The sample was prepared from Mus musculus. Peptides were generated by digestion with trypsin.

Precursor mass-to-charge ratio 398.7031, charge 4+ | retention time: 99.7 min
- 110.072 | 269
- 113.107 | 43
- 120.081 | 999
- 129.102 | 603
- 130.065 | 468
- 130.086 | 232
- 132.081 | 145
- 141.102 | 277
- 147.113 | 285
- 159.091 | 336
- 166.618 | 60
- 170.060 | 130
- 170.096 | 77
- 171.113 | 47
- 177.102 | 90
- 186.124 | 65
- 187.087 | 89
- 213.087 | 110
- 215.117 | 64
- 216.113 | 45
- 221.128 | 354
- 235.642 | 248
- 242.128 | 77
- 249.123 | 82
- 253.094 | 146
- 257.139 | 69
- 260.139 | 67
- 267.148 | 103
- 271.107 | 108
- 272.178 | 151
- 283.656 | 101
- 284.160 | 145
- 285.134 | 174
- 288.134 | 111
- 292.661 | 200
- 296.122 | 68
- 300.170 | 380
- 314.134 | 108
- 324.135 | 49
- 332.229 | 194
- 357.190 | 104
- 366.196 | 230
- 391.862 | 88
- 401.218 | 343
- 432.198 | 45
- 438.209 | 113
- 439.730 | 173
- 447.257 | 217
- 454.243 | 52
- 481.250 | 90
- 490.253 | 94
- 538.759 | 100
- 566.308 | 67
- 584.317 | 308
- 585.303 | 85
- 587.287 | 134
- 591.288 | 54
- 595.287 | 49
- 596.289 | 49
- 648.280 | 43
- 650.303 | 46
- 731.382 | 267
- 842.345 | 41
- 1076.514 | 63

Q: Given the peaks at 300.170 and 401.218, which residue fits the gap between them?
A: The gap equals 101.048 and corresponds to threonine (T), which has a residue mass of 101.048.

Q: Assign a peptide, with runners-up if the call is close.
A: IWTPDTFFHN[Deamidated]GKK - 0.99

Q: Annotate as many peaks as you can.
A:
* 110.072 = imm. H
* 120.081 = imm. F
* 129.102 = y1-H2O
* 130.086 = y1-NH3
* 147.113 = y1
* 159.091 = imm. W
* 166.618 = y3²⁺
* 186.124 = internal GK
* 213.087 = internal PD
* 221.128 = internal TF-CO
* 249.123 = internal TF
* 253.094 = internal HN[Deamidated]
* 257.139 = internal FH-CO
* 260.139 = internal WT-CO
* 272.178 = a2
* 285.134 = internal FH
* 288.134 = internal WT
* 292.661 = y5²⁺
* 296.122 = internal TPD-H2O
* 300.170 = b2
* 314.134 = internal TPD
* 332.229 = y3
* 366.196 = y6²⁺
* 401.218 = b3
* 438.209 = internal HN[Deamidated]GK
* 439.730 = y7²⁺
* 447.257 = y4
* 481.250 = y8-H2O²⁺
* 490.253 = y8²⁺
* 538.759 = y9-H2O²⁺
* 584.317 = y5
* 587.287 = y10-H2O²⁺
* 595.287 = b5-H2O
* 596.289 = y10²⁺
* 731.382 = y6
* 1076.514 = y9-H2O

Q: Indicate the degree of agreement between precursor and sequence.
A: Compared with the calculated m/z (398.7030), the error amounts to +0.1 ppm.

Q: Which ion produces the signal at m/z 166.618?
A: The signal at m/z 166.618 is annotated y3²⁺: the last 3 residues (GKK), charge 2+.

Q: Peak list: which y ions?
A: y1, y3, y4, y5, y6, y7, y8 and y10.

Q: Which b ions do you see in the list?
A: b2 and b3.